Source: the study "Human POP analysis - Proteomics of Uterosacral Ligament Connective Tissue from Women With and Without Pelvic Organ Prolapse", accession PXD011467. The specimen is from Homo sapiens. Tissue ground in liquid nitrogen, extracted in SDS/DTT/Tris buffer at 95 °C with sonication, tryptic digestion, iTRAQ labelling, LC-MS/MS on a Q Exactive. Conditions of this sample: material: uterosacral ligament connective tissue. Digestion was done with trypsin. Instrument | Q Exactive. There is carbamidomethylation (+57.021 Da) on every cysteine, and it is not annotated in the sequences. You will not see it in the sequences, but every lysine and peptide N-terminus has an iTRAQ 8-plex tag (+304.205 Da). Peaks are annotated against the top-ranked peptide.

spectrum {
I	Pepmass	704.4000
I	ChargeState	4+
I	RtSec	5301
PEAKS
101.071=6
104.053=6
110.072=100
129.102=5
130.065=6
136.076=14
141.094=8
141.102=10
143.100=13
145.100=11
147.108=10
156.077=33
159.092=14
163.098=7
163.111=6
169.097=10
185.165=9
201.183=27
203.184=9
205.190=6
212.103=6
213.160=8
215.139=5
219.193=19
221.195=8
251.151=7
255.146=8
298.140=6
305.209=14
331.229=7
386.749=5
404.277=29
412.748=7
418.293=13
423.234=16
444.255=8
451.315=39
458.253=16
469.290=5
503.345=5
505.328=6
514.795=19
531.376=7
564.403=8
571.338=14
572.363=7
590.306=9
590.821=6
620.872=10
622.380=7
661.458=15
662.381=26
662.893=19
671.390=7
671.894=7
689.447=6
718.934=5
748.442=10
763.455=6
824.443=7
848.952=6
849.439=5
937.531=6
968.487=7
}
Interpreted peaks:
- 110.072: immonium H
- 156.077: y1
- 255.146: y2
- 298.140: internal-PAE
- 418.293: b1
- 423.234: y4
- 458.253: b5++
- 514.795: b6++
- 531.376: b2
- 571.338: b7++
- 620.872: b8++
- 662.381: b9-H2O++
- 671.390: b9++
- 671.894: b9++ isotope
- 718.934: b10-H2O++
- 763.455: b11++
- 968.487: y9
What it could be:
#1 LLSHCLLVTLAAHLPAEFTPAVH: 0.90
Molecular formula: C123[13C]7H208N33[15N]O33S; Precursor error: +5.0 ppm; Share of listed intensity explained: 39%; Taxon: Homo sapiens; Specificity: one end was not made by the enzyme